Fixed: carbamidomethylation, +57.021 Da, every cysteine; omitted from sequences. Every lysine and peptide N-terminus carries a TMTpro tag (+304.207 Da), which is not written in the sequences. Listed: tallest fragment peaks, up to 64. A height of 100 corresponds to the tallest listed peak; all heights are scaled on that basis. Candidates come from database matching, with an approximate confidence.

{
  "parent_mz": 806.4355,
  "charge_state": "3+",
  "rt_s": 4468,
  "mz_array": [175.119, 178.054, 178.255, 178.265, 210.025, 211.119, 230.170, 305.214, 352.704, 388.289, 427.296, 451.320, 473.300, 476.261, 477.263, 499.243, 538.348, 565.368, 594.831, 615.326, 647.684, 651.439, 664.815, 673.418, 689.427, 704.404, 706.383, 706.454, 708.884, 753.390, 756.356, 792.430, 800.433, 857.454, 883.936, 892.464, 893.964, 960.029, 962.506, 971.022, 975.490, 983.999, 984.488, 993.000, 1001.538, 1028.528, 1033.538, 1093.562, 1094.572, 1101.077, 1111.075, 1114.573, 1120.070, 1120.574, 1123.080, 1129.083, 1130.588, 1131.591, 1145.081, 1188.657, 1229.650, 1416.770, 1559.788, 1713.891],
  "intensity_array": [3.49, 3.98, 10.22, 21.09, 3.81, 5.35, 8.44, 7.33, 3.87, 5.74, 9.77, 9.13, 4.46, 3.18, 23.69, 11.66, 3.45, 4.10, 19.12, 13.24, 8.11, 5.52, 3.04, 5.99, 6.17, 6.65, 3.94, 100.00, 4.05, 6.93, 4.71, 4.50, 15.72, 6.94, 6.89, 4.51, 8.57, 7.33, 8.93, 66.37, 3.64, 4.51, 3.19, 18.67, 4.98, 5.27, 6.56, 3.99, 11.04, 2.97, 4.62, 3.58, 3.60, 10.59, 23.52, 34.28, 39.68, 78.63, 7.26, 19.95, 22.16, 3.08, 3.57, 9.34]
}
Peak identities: y1 +K at 451.320, y2 +S at 538.348, y3 +I at 651.439, y7 at 1188.657, y7^2+ at 594.831, y9 +ID at 1416.770, y9^2+ at 708.884, y12 +PAE at 1713.891, y12^2+ at 857.454, y14^2+ +AR at 971.022, y14^3+ at 647.684, y15^2+ +D at 1028.528, b2 +GD at 477.263, b4 +AR at 704.404, b4^2+ at 352.704, b7 +PAE at 1001.538, b9 +ID at 1229.650, b9^2+ at 615.326, b13^2+ at 883.936, b15^2+ +IS at 983.999, y14-NH3^2+ at 962.506, b11-H2O^2+ at 706.383, b15-NH3^2+ at 975.490, precursor-H2O^3+ at 800.433, whole tag at 305.214
Proposed peptides:
1. GDARPAEIDSLWEISK with a sodium ion in place of a proton (+21.982 Da) (unlocalised) (90%)
Protein match: NADH dehydrogenase [ubiquinone] flavoprotein 1, mitochondrial (Ndufv1, Q91YT0)
Taxon: Mus musculus

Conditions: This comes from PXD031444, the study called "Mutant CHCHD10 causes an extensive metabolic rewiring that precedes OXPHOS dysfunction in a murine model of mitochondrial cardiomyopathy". This sample is of Mus musculus origin. The peptides result from digestion with trypsin. Recorded with HCD fragmentation (instrument: Orbitrap Fusion Lumos).